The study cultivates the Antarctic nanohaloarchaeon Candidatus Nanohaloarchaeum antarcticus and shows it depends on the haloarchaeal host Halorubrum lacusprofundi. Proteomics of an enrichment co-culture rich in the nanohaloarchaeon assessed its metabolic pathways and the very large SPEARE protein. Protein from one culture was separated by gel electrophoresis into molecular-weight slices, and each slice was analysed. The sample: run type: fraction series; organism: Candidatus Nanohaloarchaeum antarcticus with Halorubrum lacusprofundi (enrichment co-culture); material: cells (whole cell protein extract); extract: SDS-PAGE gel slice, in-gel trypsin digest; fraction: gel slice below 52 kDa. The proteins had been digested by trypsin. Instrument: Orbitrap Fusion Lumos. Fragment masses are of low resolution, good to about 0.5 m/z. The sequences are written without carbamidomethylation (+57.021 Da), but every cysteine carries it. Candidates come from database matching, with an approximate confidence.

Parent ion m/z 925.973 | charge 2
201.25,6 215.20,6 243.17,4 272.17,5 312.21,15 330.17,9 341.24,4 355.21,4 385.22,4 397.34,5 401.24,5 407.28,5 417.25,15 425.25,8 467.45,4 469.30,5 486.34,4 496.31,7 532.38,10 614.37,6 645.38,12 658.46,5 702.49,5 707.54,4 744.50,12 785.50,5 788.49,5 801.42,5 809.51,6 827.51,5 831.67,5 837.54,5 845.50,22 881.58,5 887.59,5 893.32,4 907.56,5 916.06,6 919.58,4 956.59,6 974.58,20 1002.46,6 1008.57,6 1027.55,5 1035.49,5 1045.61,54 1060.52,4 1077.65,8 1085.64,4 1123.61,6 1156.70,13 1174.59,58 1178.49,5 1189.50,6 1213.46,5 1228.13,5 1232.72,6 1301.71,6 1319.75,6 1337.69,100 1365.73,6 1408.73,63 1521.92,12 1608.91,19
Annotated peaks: 417.25 y3 +RLE; 532.38 y4 +D; 645.38 y5 +L; 744.50 y6 +V; 845.50 y7 +T; 974.58 y8 +E; 1045.61 y9 +A; 1174.59 y10 +E; 1337.69 y11 +Y; 1408.73 y12 +A; 1521.92 y13 +L; 1608.91 y14 +S; 330.17 b3 +ELS; 827.51 y7-H2O; 956.59 y8-H2O; 1027.55 y9-H2O; 1156.70 y10-H2O; 312.21 b3-H2O; 425.25 b4-H2O; 496.31 b5-H2O; 788.49 b7-H2O; 1301.71 b12-H2O; 215.20 a2; 486.34 a5
Proposed peptides:
- ELSLAYEAETVLDRLE, high, 99%
Chemical formula: C81H131N19O30; Theoretical neutral mass: 1849.9309 Da; Bond coverage: 12 of 15